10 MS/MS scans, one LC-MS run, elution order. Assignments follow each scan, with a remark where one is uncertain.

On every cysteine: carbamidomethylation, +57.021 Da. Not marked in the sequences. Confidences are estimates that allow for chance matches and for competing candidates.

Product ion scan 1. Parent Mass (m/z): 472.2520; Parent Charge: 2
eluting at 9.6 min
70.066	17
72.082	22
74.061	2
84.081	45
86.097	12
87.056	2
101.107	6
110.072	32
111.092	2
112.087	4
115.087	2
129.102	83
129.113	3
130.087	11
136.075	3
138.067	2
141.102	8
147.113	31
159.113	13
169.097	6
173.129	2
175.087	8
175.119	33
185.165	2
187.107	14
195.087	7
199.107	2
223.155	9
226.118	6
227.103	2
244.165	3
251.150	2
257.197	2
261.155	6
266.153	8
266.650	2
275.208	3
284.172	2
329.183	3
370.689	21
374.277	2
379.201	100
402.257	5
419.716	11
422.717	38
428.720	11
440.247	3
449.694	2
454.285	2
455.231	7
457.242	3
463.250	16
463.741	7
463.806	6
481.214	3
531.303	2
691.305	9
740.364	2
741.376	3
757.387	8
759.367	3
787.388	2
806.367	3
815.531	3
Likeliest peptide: no peptide assigned

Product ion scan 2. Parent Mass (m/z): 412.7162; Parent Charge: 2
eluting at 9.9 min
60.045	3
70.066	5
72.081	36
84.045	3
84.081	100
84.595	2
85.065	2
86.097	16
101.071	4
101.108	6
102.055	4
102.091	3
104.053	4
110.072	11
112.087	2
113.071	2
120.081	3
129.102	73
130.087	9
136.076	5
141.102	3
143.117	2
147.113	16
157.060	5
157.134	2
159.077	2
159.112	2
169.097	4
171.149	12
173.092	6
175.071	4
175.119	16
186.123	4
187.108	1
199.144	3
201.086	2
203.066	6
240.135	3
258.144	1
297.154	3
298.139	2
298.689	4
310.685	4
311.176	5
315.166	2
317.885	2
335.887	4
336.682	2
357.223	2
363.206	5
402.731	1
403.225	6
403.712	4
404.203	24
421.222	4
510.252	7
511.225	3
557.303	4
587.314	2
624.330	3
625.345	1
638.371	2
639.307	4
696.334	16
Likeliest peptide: unknown

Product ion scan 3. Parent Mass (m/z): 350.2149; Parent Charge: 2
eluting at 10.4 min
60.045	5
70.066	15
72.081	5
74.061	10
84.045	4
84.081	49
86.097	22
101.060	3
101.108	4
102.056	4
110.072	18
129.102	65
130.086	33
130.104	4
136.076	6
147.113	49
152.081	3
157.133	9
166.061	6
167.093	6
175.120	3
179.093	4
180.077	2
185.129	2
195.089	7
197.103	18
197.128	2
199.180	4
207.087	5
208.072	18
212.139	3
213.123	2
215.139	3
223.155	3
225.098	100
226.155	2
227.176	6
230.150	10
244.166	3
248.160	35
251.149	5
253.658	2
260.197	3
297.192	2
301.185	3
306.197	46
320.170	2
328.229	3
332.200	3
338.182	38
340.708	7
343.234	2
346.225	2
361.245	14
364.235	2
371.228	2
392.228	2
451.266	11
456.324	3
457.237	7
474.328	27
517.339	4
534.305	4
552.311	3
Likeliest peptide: unknown

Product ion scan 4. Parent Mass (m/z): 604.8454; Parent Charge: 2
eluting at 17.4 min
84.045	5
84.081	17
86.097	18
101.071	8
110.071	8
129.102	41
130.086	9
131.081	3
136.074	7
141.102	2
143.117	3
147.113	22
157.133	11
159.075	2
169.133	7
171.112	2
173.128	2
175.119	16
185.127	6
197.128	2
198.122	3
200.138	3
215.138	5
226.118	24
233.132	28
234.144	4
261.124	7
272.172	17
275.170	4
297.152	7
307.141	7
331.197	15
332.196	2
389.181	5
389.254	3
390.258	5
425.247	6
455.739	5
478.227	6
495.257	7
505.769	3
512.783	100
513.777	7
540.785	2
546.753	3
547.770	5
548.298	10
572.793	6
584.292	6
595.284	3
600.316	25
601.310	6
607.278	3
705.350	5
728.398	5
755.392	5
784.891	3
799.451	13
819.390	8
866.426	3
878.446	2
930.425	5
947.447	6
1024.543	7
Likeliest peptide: IAPQAKPPVCK
Certainty: strong
PTMs: only the fixed ones | Chemical formula: C54H93N15O14S | Intensity explained: 62% | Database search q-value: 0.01 | Stretches of unproven order: P3-Q4, P7-V9
Ions assigned: 84.045 -> imm Q-17, 84.081 -> imm K-17, 86.097 -> imm L/I, 101.071 -> imm Q, 129.102 -> y_1-18, 130.086 -> y_1-17, 147.113 -> y_1, 157.133 -> a_2, 169.133 -> internal PV-28, 185.127 -> b_2, 197.128 -> internal PV, 198.122 -> internal PQ-28, 200.138 -> internal AK, 226.118 -> internal PQ, 297.152 -> internal APQ, 307.141 -> y_2, 389.181 -> y_3-17, 425.247 -> internal PQAK, 455.739 -> y_8-17^2+, 512.783 -> y_9^2+, 548.298 -> y_10^2+, 600.316 -> y_5, 728.398 -> y_6, 799.451 -> y_7, 1024.543 -> y_9
Apparently also in the isolation window: M[Oxidation]LQNVQM[Oxidation]PSK (2+, m/z 604.29): 234.144 -> y_2, 261.124 -> b_2, 331.197 -> y_3, 478.227 -> y_4, 705.350 -> y_6, 819.390 -> y_7, 947.447 -> y_8

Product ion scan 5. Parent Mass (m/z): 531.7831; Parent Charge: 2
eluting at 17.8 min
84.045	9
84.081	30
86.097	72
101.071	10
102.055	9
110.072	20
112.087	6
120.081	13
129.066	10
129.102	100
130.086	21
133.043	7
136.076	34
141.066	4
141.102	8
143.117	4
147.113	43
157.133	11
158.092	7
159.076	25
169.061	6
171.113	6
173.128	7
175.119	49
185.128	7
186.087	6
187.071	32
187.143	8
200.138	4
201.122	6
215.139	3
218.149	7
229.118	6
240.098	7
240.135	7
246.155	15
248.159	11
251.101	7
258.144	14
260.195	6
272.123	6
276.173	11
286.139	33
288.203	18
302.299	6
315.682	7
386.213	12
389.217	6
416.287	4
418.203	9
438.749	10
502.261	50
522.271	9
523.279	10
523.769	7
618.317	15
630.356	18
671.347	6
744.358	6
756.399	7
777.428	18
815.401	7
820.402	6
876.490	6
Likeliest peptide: GEVFKPTER
Certainty: moderate
Ions assigned: 84.045 -> imm E-18, 84.081 -> imm K-17, 102.055 -> imm E, 112.087 -> imm R-17, 120.081 -> imm F, 158.092 -> y_1-17, 159.076 -> a_2, 169.061 -> b_2-18, 175.119 -> y_1, 187.071 -> b_2, 258.144 -> a_3, 286.139 -> b_3, 315.682 -> y_5^2+, 389.217 -> y_6^2+, 438.749 -> y_7^2+, 502.261 -> y_4, 630.356 -> y_5, 777.428 -> y_6, 876.490 -> y_7

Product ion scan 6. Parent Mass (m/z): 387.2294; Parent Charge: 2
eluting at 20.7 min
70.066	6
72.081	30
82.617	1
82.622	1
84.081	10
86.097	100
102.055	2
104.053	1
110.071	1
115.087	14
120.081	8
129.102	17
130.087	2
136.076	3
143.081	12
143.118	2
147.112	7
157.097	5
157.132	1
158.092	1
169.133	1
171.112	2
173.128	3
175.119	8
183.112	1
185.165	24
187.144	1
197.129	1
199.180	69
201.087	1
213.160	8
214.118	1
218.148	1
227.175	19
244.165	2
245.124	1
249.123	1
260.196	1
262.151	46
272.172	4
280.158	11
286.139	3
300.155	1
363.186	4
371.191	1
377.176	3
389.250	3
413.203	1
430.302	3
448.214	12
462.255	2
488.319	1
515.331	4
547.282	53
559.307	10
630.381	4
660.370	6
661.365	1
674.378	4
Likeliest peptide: IIVADSR
Certainty: strong
PTMs: none | Chemical formula: C33H60N10O11 | Intensity explained: 71% | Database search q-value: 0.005 | Taxon: Homo sapiens | Stretches of unproven order: none
Ions assigned: 72.081 -> imm V, 86.097 -> imm L/I, 143.118 -> internal VA-28, 158.092 -> y_1-17, 171.112 -> internal VA, 175.119 -> y_1, 185.165 -> internal IV-28, 199.180 -> a_2, 213.160 -> internal IV, 227.175 -> b_2, 245.124 -> y_2-17, 262.151 -> y_2, 286.139 -> internal VAD, 377.176 -> y_3, 448.214 -> y_4, 547.282 -> y_5, 660.370 -> y_6

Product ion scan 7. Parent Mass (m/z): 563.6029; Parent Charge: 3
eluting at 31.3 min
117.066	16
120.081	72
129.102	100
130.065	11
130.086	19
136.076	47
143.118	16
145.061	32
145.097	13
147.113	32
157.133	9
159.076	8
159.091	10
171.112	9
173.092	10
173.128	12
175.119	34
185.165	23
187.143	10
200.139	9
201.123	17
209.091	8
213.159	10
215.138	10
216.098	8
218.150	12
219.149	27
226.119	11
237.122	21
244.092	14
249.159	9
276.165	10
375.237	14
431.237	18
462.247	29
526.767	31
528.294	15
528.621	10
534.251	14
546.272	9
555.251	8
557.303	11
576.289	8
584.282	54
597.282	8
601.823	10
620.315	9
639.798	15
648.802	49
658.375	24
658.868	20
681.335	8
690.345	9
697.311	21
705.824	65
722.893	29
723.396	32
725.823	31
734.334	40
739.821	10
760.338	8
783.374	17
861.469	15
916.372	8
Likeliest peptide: no confident match

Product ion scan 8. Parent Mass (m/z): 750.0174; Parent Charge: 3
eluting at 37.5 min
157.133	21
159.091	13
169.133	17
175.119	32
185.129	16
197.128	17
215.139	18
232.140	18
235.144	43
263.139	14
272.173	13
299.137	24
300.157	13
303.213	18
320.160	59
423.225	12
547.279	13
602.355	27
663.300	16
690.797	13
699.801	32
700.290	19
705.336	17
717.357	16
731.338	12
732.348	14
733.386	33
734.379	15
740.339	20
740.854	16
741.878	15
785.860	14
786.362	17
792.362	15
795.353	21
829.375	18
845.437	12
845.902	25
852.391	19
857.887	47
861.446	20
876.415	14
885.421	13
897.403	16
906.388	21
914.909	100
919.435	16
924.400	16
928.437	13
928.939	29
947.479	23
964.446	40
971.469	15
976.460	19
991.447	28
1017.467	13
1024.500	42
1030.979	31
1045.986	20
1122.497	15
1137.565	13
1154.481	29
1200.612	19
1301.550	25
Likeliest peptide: not identified

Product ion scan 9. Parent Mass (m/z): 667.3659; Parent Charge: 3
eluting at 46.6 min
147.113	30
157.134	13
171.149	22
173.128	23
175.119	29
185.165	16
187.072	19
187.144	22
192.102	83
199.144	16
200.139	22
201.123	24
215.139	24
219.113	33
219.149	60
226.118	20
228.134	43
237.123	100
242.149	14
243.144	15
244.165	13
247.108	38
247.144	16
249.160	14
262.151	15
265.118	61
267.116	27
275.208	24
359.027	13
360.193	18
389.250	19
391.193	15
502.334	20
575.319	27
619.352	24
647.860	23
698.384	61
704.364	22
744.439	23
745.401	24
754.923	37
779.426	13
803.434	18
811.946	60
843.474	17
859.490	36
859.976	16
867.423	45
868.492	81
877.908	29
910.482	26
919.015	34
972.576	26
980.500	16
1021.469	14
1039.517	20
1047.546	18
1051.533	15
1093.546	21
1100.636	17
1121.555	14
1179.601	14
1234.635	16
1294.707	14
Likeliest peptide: no peptide assigned

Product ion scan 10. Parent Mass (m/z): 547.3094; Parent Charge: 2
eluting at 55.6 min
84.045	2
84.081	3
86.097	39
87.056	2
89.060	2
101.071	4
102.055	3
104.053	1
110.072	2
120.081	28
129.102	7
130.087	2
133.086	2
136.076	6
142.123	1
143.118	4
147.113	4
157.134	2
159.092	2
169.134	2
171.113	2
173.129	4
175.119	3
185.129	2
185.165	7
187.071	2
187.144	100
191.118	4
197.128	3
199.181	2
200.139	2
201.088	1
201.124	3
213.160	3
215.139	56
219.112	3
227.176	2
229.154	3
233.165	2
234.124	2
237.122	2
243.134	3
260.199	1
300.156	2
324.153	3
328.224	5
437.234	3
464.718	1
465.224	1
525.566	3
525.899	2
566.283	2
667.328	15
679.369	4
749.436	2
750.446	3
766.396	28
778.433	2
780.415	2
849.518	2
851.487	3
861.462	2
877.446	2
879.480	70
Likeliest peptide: no reliable match

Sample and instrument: The peptides result from digestion with trypsin.